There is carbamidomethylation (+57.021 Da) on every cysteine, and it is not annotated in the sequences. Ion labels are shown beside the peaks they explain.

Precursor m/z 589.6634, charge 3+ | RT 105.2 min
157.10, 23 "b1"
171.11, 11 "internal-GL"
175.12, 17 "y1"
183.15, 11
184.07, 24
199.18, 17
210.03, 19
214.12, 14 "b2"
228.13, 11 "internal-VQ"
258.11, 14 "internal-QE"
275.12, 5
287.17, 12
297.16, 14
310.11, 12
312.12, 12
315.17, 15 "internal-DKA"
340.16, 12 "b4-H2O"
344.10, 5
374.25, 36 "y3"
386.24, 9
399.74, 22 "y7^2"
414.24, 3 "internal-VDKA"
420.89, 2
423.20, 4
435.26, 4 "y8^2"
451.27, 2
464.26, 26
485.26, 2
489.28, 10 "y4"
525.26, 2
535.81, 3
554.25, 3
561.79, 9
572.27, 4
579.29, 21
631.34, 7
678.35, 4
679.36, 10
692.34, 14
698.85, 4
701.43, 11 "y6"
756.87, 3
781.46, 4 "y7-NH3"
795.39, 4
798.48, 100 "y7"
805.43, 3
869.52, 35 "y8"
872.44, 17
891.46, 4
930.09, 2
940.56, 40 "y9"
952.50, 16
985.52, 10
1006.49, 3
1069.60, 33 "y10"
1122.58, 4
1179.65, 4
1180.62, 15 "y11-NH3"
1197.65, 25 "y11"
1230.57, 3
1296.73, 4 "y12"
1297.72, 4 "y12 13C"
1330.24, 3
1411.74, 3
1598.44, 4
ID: (+43.01)-IGSGLVQEAAPLVDKAR
Posterior probability: 0.80

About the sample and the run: The biological source of the sample is Salmo salar. Sample conditions: material: blood plasma. The digestion used trypsin. Data acquired on Q Exactive.